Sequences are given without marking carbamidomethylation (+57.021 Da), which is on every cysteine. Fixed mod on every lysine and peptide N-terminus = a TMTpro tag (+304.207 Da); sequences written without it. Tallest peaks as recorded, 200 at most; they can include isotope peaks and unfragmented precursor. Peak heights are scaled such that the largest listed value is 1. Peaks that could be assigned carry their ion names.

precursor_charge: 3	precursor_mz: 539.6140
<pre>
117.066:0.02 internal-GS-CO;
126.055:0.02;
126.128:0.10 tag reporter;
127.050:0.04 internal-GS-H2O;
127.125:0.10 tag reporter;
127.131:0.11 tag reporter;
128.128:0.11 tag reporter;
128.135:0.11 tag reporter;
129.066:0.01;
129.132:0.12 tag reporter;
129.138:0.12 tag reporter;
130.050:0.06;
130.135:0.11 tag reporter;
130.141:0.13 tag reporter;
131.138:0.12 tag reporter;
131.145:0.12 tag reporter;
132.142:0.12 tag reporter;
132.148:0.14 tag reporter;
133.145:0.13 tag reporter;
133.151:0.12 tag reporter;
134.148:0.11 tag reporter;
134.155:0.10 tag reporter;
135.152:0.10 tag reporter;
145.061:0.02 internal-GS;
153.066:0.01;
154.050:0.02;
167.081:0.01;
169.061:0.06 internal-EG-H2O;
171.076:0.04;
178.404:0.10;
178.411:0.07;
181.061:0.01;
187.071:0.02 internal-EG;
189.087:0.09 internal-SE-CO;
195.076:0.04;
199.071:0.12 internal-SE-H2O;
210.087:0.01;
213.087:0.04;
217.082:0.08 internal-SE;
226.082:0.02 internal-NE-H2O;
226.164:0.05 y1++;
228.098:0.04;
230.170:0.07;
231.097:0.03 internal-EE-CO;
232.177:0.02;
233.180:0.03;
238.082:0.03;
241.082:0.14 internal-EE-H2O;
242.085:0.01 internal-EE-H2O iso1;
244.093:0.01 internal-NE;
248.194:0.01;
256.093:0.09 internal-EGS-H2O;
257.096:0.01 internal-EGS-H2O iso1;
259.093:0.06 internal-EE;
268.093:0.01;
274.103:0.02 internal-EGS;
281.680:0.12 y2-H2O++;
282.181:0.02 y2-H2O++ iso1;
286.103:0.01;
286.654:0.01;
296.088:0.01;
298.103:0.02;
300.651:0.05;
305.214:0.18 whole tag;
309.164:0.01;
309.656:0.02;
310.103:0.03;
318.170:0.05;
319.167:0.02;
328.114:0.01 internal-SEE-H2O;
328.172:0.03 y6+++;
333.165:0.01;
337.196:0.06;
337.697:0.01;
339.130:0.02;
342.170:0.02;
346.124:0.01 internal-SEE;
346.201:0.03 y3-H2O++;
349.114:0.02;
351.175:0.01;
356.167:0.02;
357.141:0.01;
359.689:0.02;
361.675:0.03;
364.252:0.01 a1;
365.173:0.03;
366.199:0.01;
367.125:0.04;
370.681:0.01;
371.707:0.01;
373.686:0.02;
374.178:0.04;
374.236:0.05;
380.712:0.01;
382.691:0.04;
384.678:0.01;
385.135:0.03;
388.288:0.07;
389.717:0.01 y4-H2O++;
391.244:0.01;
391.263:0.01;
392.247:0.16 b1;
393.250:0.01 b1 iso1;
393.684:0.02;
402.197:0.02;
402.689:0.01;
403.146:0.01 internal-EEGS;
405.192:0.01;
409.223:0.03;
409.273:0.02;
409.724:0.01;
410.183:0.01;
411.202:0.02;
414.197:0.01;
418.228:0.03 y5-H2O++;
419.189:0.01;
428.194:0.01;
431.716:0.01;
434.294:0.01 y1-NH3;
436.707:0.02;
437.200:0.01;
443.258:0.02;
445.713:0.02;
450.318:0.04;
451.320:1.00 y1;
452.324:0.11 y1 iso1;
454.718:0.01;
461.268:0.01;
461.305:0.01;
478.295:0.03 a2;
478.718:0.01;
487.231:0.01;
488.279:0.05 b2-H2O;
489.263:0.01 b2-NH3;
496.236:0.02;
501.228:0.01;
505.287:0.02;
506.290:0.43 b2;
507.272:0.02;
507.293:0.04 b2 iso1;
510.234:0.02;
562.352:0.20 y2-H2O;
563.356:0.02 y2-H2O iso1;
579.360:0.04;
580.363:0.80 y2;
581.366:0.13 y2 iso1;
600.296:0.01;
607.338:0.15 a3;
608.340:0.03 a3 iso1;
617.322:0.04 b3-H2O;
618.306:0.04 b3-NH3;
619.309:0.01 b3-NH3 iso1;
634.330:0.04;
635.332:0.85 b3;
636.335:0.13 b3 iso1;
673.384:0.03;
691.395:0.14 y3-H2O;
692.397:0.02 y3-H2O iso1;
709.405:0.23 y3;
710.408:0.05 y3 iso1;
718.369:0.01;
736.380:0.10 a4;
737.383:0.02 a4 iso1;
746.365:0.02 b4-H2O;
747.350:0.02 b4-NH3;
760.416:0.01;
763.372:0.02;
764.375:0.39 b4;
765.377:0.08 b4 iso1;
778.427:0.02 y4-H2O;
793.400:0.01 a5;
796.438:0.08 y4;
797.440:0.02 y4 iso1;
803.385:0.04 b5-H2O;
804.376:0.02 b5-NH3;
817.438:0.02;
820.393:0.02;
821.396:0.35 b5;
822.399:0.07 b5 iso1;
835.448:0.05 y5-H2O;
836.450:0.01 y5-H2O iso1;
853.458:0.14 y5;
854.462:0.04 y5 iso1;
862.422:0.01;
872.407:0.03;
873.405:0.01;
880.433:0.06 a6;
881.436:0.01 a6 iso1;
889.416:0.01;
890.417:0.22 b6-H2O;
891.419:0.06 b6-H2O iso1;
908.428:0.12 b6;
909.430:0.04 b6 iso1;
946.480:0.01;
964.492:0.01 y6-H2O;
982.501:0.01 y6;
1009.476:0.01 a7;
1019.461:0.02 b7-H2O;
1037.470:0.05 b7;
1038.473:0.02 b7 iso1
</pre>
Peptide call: SNEEGSEEK 0.99
Modifications: only the fixed ones
Formula: C54[13C]14H111N13[15N]4O27
Calculated mass: 1615.8186 Da
Mass error: +0.9 ppm
Matched intensity: 82%
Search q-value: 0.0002
Protein: 14-3-3 protein sigma (SFN, P31947)
Residues: 69-77
Measured neutral mass: 1615.820 Da

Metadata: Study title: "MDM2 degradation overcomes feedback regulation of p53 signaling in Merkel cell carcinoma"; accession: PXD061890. Biological source: Homo sapiens. Proteolysis was carried out with trypsin. Peptides were fragmented with HCD and the spectra were recorded on Orbitrap Fusion Lumos.